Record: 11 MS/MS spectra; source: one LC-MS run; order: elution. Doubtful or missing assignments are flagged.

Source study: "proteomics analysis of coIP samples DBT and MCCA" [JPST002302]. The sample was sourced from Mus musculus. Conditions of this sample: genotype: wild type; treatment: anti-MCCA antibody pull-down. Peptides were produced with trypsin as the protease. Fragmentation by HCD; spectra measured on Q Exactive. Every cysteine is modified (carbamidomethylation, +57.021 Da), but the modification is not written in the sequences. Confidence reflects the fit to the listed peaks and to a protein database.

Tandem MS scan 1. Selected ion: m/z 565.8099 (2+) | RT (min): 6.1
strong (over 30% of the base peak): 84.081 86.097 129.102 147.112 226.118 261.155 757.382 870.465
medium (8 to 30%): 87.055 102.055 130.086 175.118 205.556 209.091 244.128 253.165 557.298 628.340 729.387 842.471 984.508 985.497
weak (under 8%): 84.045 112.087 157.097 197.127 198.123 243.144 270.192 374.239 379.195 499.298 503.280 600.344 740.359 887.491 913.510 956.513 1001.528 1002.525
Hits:
1. IRQTEELNK 0.99
Theoretical neutral mass: 1129.6091 Da | Share of listed intensity explained: 83% | Specificity: one end was not made by the enzyme | Order not shown by the fragments: I1-R2, Q3-T4
Fragment annotation:
y1	147.11
y2	261.16
y3	374.24
y4	503.28
b2	270.19
b4	499.30
b5	628.34
b6	757.38
b6 2+	379.20
b7	870.47
b8	984.51
y1-H2O	129.10
y1-NH3	130.09
y2-H2O	243.14
y2-NH3	244.13
b2-NH3	253.17
b6-NH3	740.36
a5	600.34
a6	729.39
a7	842.47
a8	956.51
parent-NH3 2+	557.30
E-H2O immonium	84.05
K-NH3 immonium	84.08
L/I immonium	86.10
N immonium	87.06
E immonium	102.06
R-NH3 immonium	112.09

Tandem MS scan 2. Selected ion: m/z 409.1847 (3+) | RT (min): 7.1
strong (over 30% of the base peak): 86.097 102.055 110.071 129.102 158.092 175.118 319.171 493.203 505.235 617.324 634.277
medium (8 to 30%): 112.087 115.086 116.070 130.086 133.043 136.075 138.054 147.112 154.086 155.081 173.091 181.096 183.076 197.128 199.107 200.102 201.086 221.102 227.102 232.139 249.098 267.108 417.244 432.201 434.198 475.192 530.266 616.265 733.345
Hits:
1. [Delta:H(2)C(2)]-EAEHVEADSGR 0.85
2. other 0.15
Theoretical neutral mass: 1224.5371 Da | Share of listed intensity explained: 59% | Order not shown by the fragments: E1-A2, E3-H4
Fragment annotation:
y1	175.12
y2	232.14
y3	319.17
y4	434.20
y5	505.24
y6	634.28
y7	733.35
b2	227.10
b4	493.20
y1-NH3	158.09
y6-H2O	616.27
b4-H2O	475.19
a2	199.11
internal-AE-CO	173.09
internal-AE-H2O	183.08
internal-AE	201.09
internal-EH-H2O	249.10
internal-EH	267.11
E immonium	102.06
H immonium	110.07
R-NH3 immonium	112.09

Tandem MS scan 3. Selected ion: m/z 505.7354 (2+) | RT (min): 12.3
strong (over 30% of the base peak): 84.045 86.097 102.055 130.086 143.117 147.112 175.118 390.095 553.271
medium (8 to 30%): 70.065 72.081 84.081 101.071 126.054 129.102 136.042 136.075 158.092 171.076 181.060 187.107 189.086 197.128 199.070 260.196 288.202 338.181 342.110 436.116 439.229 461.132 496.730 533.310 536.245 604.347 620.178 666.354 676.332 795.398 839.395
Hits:
1. QDM[Dioxidation]ACLLK 0.90
Theoretical neutral mass: 1009.4573 Da | Share of listed intensity explained: 44% | Order not shown by the fragments: Q1-M3, C5-L6
Fragment annotation:
y1	147.11
y2	260.20
y4	533.31
y5	604.35
y1-H2O	129.10
y1-NH3	130.09
b3-NH3	390.10
b4-NH3	461.13
b5-H2O	620.18
a1	101.07
parent-H2O 2+	496.73
Q-NH3 immonium	84.05
K-NH3 immonium	84.08
L/I immonium	86.10

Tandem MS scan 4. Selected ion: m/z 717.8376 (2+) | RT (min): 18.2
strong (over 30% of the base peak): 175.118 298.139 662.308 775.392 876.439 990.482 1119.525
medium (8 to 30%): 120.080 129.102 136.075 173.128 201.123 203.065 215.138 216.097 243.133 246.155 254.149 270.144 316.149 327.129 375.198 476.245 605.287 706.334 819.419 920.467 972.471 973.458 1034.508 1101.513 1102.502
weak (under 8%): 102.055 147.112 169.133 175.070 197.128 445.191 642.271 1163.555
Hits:
1. DSLENTLGETE[Methyl]GR 0.45
2. DSLENTLGETEGR[Methyl] 0.25
3. other 0.30
Fragment annotation, taking the likeliest candidate:
y1	175.12
y3	375.20
y4	476.25
y5	605.29
y6	662.31
y7	775.39
y8	876.44
y9	990.48
y10	1119.53
b2	203.07
b3	316.15
b4	445.19
y9-H2O	972.47
y9-NH3	973.46
y10-H2O	1101.51
y10-NH3	1102.50
b3-H2O	298.14
b6-H2O	642.27
a2	175.07
internal-SL-CO	173.13
internal-TL-H2O	197.13
internal-SL	201.12
internal-TL	215.14
internal-NT	216.10
internal-LE	243.13
E immonium	102.06

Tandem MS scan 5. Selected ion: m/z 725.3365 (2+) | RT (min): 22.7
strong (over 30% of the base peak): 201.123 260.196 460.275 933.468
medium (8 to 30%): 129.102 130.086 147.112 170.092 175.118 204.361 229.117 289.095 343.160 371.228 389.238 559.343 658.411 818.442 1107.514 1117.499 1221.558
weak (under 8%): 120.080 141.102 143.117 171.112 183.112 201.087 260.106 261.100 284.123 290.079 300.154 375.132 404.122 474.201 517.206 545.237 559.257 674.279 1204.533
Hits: no peptide assigned

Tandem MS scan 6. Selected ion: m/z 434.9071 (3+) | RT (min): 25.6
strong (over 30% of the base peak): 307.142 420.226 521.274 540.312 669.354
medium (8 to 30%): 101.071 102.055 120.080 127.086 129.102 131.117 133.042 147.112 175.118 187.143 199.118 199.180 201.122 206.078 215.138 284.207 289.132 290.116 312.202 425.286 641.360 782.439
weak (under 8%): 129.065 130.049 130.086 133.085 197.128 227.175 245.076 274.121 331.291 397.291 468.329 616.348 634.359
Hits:
1. [Acetyl]-RILDELTLCK 0.85
2. other 0.15
Theoretical neutral mass: 1301.7013 Da | Share of listed intensity explained: 85% | Order not shown by the fragments: none
Fragment annotation:
y1	147.11
y2	307.14
y3	420.23
y4	521.27
y5	634.36
b1	199.12
b2	312.20
b3	425.29
b4	540.31
b5	669.35
b6	782.44
y1-H2O	129.10
y1-NH3	130.09
y2-H2O	289.13
y2-NH3	290.12
y5-H2O	616.35
a2	284.21
a3	397.29
a5	641.36
internal-LT-CO	187.14
internal-LT-H2O	197.13
internal-IL-CO	199.18
internal-LT	215.14
internal-IL	227.18
internal-DE	245.08
internal-LC	274.12
E immonium	102.06
C(cam) immonium	133.04

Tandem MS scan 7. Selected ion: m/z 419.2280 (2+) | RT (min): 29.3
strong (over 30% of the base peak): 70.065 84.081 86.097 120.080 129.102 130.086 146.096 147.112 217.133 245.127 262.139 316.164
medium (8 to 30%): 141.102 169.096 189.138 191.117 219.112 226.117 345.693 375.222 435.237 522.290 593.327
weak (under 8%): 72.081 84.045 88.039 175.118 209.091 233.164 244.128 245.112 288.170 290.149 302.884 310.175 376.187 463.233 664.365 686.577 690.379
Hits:
1. [Delta:H(2)C(2)]-FAAFIDK 0.90
Theoretical neutral mass: 836.4432 Da | Share of listed intensity explained: 83% | Order not shown by the fragments: none
Fragment annotation:
y1	147.11
y2	262.14
y3	375.22
y4	522.29
y5	593.33
y6	664.37
b2	245.13
b3	316.16
b4	463.23
y1-H2O	129.10
y1-NH3	130.09
y2-H2O	244.13
y2-NH3	245.11
a1	146.10
a2	217.13
a3	288.17
a4	435.24
internal-AF-CO	191.12
internal-AF	219.11
internal-AAF	290.15
internal-FID	376.19
K-NH3 immonium	84.08
L/I immonium	86.10
D immonium	88.04
F immonium	120.08

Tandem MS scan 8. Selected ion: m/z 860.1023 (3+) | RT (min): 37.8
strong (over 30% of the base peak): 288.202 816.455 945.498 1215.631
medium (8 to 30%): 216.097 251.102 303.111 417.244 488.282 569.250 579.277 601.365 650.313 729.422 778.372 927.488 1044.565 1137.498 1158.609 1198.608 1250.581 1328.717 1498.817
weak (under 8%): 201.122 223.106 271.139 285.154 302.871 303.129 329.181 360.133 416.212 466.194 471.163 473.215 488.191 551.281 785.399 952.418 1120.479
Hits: no peptide assigned

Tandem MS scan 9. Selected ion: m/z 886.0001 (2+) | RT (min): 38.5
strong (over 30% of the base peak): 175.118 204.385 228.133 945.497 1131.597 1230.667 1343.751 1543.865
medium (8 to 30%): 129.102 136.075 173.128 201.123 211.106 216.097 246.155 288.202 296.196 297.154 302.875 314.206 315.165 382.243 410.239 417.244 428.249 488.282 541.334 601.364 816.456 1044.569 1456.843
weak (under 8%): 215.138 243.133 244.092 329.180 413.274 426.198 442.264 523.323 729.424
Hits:
1. VQSLIVSVESQLAEIR 0.99
Theoretical neutral mass: 1769.9887 Da | Share of listed intensity explained: 84% | Specificity: one end was not made by the enzyme | Order not shown by the fragments: V1-Q2
Fragment annotation:
y1	175.12
y2	288.20
y3	417.24
y4	488.28
y5	601.36
y6	729.42
y7	816.46
y8	945.50
y9	1044.57
y10	1131.60
y11	1230.67
y12	1343.75
y13	1456.84
y14	1543.87
b2	228.13
b3	315.17
b4	428.25
b5	541.33
b2-NH3	211.11
b3-H2O	297.15
b4-H2O	410.24
b5-H2O	523.32
internal-SL-CO	173.13
internal-SL	201.12
internal-EI-CO	215.14
internal-QS	216.10
internal-EI	243.13
internal-SLI-H2O	296.20
internal-SLI	314.21
internal-QSL	329.18
internal-SLIV	413.27
internal-QSLI	442.26

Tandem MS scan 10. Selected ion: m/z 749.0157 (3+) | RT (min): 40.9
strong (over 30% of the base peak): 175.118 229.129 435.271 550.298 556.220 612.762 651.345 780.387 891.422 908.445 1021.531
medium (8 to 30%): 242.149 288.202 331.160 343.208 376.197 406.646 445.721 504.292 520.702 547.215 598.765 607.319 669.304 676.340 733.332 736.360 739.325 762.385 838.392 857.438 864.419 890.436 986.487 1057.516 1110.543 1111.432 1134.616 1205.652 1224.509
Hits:
1. ALDLLMESNAIIQSM[Oxidation]AAKTR + an iron(III) ion in place of three protons (+52.911 Da) (site open) 0.40
2. other 0.60
Fragment annotation:
y1	175.12
y7	780.39
y8	908.45
y9	1021.53
y10	1134.62
y11	1205.65
b10	1111.43
b11	1224.51
y6-NH3	676.34
y7-H2O	762.39
y8-H2O	890.44
y8-NH3	891.42
y8-H2O 2+	445.72
y12-H2O 2+	651.35
internal-IQ	242.15

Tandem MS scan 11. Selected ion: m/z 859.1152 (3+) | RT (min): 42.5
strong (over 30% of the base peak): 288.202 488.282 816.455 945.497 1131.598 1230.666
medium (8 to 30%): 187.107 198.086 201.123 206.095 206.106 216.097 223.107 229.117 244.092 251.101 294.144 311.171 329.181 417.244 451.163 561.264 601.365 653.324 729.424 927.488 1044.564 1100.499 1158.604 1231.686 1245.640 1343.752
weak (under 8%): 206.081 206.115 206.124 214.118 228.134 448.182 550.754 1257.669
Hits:
1. YSS[Dehydrated]QLSQVQSLITNVESQLAEIR 0.45
2. YSSQLSQVQSLIT[Dehydrated]NVESQLAEIR 0.20
3. YSSQLSQVQS[Dehydrated]LITNVESQLAEIR 0.10
4. YSSQLS[Dehydrated]QVQSLITNVESQLAEIR 0.10
5. other 0.15
Fragment annotation, taking the likeliest candidate:
y2	288.20
y3	417.24
y4	488.28
y5	601.37
y6	729.42
y7	816.46
y8	945.50
y9	1044.56
y10	1158.60
b2	251.10
b4	448.18
b5	561.26
y8-H2O	927.49
a2	223.11
internal-S[Dehydrated]Q	198.09
internal-LS	201.12
internal-NV	214.12
internal-SQ	216.10
internal-QV	228.13
internal-VE	229.12
internal-S[Dehydrated]QL	311.17
internal-QLS	329.18